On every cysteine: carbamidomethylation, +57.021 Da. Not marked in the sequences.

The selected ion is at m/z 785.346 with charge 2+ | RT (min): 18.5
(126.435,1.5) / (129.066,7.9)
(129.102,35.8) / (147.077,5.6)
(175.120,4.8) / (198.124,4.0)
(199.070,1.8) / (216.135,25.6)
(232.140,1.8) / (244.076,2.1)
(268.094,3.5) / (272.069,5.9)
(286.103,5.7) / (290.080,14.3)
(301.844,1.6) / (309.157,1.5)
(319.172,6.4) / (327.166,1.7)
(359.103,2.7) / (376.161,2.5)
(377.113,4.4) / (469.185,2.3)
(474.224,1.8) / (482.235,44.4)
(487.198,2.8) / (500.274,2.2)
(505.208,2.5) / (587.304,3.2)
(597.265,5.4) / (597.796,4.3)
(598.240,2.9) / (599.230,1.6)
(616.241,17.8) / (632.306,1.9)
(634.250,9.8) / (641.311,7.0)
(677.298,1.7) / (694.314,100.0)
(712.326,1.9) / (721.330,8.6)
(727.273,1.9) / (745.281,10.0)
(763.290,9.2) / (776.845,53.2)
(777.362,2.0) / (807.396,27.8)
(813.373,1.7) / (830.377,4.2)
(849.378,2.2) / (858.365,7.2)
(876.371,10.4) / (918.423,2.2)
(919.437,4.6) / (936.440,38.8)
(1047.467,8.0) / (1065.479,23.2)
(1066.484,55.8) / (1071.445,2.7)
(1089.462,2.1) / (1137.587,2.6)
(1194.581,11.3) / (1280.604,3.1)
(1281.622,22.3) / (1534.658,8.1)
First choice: ECSKEELPDYSGR (confidence 99%)
PTMs: only the fixed ones
Molecular formula: C64H100N18O26S
Theoretical neutral mass: 1568.6777 Da
Cleavages seen: 11 of 12
Measured neutral mass: 1568.677 Da
Assigned peaks: 175.120 y1, 198.124 internal SK-H2O, 216.135 internal SK, 232.140 y2, 272.069 b2-H2O, 290.080 b2, 319.172 y3, 359.103 b3-H2O, 377.113 b3, 482.235 y4, 487.198 b4-H2O, 500.274 internal KEEL, 505.208 b4, 597.265 y5, 616.241 b5-H2O, 632.306 y11-NH3++, 634.250 b5, 677.298 y6-NH3, 694.314 y6, 745.281 b6-H2O, 763.290 b6, 776.845 precursor-NH3++, 807.396 y7, 858.365 b7-H2O, 876.371 b7, 918.423 y8-H2O, 936.440 y8, 1047.467 y9-H2O, 1065.479 y9, 1071.445 b9-NH3, 1280.604 y11

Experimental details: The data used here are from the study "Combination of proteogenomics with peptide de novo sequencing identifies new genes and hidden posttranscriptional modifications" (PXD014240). Derived from Sordaria macrospora. Experimental condition: strain: R19027 (wild type); genotype: wild type; genome: PRJNA391581; material: mycelium; time: 7 days; medium: BMM liquid medium; method: trypsin digestion, pH 8. The peptides result from digestion with trypsin.